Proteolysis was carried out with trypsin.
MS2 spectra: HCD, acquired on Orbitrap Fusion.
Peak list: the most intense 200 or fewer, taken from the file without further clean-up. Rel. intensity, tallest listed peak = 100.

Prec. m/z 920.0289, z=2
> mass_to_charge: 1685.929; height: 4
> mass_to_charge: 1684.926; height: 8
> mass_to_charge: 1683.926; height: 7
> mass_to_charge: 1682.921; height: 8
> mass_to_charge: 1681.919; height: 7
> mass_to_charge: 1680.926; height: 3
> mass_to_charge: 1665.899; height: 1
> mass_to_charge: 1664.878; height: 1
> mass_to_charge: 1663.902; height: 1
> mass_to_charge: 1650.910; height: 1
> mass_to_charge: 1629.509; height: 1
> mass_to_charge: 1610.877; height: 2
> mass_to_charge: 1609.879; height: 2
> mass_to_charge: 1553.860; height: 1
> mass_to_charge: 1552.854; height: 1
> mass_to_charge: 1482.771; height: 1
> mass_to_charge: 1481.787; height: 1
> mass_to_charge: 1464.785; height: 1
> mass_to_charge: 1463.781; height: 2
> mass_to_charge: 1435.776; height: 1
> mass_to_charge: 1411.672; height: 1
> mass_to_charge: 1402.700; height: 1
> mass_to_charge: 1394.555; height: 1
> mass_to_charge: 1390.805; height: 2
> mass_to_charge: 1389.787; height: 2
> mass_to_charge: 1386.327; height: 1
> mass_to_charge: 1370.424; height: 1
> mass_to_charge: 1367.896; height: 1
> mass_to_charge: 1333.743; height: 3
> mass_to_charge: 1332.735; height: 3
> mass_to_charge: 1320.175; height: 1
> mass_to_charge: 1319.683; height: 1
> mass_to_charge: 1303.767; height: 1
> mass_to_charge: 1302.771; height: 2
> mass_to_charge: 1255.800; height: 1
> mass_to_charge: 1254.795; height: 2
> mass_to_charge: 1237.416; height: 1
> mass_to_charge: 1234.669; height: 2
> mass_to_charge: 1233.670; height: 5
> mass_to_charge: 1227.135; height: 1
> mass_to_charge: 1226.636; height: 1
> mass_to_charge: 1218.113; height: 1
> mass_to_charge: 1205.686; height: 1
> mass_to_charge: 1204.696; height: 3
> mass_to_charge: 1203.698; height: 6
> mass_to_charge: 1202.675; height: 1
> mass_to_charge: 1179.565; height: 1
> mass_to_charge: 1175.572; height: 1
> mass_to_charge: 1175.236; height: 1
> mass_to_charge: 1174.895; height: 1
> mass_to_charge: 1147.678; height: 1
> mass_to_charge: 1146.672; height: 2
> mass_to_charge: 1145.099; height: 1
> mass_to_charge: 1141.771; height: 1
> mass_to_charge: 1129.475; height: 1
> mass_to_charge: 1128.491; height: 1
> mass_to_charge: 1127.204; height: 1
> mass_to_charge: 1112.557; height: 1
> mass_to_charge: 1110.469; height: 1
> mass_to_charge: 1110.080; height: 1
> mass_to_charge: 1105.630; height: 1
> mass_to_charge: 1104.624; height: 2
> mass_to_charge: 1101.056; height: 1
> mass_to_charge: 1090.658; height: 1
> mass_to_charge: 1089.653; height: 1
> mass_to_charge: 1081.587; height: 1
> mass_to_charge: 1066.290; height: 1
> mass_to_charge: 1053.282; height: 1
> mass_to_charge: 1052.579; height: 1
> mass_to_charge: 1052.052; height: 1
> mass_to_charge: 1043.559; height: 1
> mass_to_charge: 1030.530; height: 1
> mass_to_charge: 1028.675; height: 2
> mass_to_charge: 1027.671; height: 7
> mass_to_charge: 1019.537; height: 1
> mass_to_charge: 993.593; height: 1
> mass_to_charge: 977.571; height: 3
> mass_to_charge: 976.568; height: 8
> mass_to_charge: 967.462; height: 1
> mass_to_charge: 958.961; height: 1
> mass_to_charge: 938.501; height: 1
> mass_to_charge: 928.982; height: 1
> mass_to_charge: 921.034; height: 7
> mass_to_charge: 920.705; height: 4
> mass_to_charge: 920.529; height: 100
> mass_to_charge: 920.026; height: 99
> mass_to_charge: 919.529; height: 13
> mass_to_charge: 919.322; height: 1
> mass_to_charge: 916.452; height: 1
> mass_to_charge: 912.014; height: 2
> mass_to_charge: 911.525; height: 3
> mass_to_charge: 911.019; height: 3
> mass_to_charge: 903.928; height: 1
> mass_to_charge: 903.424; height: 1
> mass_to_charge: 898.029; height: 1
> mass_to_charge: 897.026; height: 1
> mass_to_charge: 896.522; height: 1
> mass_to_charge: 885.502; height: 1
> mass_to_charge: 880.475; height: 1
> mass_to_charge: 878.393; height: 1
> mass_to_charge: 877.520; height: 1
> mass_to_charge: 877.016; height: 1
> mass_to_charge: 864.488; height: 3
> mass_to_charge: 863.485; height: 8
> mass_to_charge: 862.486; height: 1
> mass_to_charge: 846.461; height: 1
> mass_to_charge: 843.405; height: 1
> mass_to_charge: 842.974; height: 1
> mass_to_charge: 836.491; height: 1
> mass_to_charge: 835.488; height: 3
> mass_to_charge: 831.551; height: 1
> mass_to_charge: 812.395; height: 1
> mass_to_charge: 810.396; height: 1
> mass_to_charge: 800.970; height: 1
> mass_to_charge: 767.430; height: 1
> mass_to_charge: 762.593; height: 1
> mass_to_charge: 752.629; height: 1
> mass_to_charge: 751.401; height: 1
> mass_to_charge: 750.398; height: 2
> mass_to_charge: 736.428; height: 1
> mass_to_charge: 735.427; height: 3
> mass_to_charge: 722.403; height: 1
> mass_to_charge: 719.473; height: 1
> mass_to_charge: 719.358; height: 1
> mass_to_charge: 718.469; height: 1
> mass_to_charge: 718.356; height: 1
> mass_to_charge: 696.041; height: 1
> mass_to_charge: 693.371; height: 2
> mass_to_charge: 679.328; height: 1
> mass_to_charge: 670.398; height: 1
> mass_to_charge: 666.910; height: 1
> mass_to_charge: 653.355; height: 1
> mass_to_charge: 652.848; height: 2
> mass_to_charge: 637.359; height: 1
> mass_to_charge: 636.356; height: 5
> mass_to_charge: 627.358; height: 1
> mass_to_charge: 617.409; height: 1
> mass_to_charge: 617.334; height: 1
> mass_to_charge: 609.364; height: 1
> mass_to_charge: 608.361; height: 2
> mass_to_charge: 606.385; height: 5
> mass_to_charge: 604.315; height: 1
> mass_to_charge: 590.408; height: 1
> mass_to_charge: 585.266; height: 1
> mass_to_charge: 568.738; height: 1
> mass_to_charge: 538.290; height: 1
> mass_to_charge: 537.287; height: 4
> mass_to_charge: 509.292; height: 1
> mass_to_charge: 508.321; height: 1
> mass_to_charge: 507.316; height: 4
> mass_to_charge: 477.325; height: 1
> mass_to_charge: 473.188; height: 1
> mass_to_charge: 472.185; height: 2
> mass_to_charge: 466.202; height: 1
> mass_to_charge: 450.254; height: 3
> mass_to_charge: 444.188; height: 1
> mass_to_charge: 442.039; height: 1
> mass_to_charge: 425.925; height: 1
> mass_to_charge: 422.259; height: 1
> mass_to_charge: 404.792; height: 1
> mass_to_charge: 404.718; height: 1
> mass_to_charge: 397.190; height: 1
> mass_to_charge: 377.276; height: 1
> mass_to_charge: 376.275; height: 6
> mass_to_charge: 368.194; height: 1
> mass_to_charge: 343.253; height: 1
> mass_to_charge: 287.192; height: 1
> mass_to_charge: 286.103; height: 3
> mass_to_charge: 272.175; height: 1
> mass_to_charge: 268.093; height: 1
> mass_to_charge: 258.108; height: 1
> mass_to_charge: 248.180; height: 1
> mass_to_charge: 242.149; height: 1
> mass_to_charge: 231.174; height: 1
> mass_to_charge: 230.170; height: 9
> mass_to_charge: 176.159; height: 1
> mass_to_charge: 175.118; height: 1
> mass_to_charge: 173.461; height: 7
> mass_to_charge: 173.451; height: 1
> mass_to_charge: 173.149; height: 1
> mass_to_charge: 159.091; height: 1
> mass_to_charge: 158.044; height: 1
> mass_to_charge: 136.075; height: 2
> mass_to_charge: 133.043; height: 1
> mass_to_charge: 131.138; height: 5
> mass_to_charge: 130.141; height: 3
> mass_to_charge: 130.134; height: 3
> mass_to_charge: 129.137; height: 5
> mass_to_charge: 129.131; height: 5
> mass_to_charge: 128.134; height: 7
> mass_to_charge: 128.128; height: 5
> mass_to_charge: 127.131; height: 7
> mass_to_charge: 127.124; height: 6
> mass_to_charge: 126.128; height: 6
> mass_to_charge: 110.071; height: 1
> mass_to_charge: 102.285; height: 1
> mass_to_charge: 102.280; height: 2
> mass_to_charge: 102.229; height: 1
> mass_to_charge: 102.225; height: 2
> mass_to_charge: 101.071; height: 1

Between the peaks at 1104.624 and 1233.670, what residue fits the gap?
That is a gap of 129.046, so it matches glutamate (E) (residue mass 129.043).

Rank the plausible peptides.
1) (+229.16)-GYSVGGLLQEVMK(+229.16): 0.99

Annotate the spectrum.
Q immonium 101.071 | reporter ion 126.128 | reporter ion 127.124 | reporter ion 127.131 | reporter ion 128.128 | reporter ion 128.134 | reporter ion 129.131 | reporter ion 129.137 | reporter ion 130.134 | reporter ion 130.141 | reporter ion 131.138 | Y immonium 136.075 | cleaved tag 230.170 | cleaved tag iso1 231.174 | int(LQ) 242.149 | int(QE) 258.108 | b1 287.192 | y1 376.275 | y1 iso1 377.276 | a2 422.259 | b2 450.254 | y2 507.316 | y2 iso1 508.321 | a3 509.292 | b3 537.287 | b3 iso1 538.290 | y3 606.385 | a4 608.361 | a4 iso1 609.364 | b4 636.356 | b4 iso1 637.359 | b5 693.371 | a6 722.403 | y4 735.427 | y4 iso1 736.428 | b6 750.398 | b6 iso1 751.401 | a7 835.488 | a7 iso1 836.491 | y5-NH3 846.461 | b7 863.485 | b7 iso1 864.488 | prec-H2O(2+) 911.019 | prec-H2O(2+) iso1 911.525 | prec(2+) 920.026 | prec(2+) iso1 920.529 | prec(2+) iso2 921.034 | b8 976.568 | b8 iso1 977.571 | y7 1089.653 | y7 iso1 1090.658 | b9 1104.624 | b9 iso1 1105.630 | y8 1146.672 | y8 iso1 1147.678 | y9 1203.698 | y9 iso1 1204.696 | b10 1233.670 | b10 iso1 1234.669 | y10 1302.771 | y10 iso1 1303.767 | b11 1332.735 | b11 iso1 1333.743 | y11 1389.787 | a12 1435.776 | b12 1463.781 | b12 iso1 1464.785 | y12 1552.854 | y12 iso1 1553.860

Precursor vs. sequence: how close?
We calculate m/z 920.0262, so the error is +3.0 ppm.

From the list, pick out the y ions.
y1, y2, y3, y4, y7, y8, y9, y10, y11 and y12.

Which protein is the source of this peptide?
A-kinase anchor protein 4 (AKAP4, Q5JQC9), residues 815 to 827.